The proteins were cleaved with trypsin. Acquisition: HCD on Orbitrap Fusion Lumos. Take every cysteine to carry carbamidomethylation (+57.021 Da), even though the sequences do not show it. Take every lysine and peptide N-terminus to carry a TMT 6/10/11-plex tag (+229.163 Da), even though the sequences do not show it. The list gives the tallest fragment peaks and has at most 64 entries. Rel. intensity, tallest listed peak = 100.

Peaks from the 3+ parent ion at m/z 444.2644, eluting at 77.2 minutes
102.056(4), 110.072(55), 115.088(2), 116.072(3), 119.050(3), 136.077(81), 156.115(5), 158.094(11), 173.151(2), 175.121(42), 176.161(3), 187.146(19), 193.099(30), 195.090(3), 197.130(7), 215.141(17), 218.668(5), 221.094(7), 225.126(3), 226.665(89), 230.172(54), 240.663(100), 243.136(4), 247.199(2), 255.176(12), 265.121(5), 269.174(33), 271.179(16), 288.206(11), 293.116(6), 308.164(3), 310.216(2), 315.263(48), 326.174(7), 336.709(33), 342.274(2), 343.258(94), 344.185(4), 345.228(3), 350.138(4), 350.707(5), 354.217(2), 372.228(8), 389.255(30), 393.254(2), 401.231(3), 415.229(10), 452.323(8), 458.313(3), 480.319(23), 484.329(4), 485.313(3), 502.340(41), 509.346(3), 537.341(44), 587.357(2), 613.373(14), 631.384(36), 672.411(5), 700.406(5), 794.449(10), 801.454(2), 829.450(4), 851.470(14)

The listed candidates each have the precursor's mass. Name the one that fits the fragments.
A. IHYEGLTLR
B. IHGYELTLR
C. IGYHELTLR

B = IHGYELTLR.

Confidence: very strong
Peak identities:
175.121: y1
288.206: y2
389.255: y3
502.340: y4
631.384: y5
794.449: y6
851.470: y7
343.258: b1
480.319: b2
240.663: b2^2
537.341: b3
269.174: b3^2
700.406: b4
350.707: b4^2
829.450: b5
415.229: b5^2
158.094: y1-NH3
271.179: y2-NH3
372.228: y3-NH3
484.329: y4-H2O
485.313: y4-NH3
613.373: y5-H2O
315.263: a1
452.323: a2
509.346: a3
672.411: a4
801.454: a5
187.146: internal LT-CO
193.099: internal GY-CO
195.090: internal HG
197.130: internal LT-H2O
215.141: internal LT
221.094: internal GY
225.126: internal EL-H2O
243.136: internal EL
265.121: internal YE-CO
293.116: internal YE
326.174: internal ELT-H2O
344.185: internal ELT
350.138: internal GYE
102.056: immonium E
110.072: immonium H
136.077: immonium Y
230.172: intact tag